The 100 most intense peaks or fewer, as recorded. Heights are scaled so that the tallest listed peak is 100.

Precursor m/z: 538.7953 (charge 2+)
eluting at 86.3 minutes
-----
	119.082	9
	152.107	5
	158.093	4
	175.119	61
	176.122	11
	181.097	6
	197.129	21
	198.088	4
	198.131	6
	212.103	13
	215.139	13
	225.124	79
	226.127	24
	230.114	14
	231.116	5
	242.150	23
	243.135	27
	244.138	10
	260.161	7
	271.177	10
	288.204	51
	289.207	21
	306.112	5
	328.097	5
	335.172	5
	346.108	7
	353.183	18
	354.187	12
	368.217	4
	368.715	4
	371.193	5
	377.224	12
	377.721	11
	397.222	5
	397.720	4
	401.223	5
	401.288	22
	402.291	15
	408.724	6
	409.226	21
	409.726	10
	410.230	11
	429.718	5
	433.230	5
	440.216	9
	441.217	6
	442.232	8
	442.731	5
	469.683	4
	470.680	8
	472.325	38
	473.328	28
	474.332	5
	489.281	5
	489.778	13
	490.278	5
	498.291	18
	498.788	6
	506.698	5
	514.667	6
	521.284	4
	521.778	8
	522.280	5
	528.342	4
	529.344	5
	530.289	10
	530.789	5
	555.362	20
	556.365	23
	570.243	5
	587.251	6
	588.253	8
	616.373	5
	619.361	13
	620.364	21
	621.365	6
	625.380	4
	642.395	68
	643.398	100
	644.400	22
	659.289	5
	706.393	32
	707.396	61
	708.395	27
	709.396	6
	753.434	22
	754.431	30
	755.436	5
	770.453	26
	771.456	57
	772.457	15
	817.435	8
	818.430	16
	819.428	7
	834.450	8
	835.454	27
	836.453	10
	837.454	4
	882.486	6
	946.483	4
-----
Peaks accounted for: 175.119 (y1 +R), 288.204 (y2 +I), 401.288 (y3 +I), 472.325 (y4 +A), 619.361 (y5 +M(+15.99)), 706.393 (y6 +S), 834.450 (y7 +Q), 243.135 (b2 +(+27.99)-LT), 371.193 (b3 +Q), 158.093 (y1-NH3), 271.177 (y2-NH3), 555.362 (y5-CH4SO), 642.395 (y6-CH4SO), 770.453 (y7-CH4SO), 408.724 (y7-H2O^2), 225.124 (b2-H2O), 353.183 (b3-H2O), 440.216 (b4-H2O), 587.251 (b5-H2O), 215.139 (a2), 306.112 (internal SM(+15.99)A), 176.122 (y1 isotope), 226.127 (b2-H2O isotope), 244.138 (b2 isotope), 289.207 (y2 isotope)
Sequence: (+27.99)-LTQSM(+15.99)AIIR
Chance of being right: 0.90
Other contenders: none found
Mods: formylation on the N-terminus and oxidation on M5 | Elemental formula: C45H81N13O15S | Monoisotopic mass: 1075.5696 Da | Mass error: +6.0 ppm | Source protein: Glutathione S-transferase class-mu 26 kDa isozyme (P08515) | Taxon: Schistosoma japonicum

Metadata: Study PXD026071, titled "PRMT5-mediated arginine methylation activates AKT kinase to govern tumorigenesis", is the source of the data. Organism: Homo sapiens. The sample: strain: HEK293T; material: cells; genotype: HA-AKT1 overexpression; time: 48 h post transfection; extract: HA immunoprecipitation, AKT1 gel band. Digestion of the proteins employed trypsin. The peptide ions were fragmented by HCD; the mass spectrometer was Orbitrap Fusion Lumos.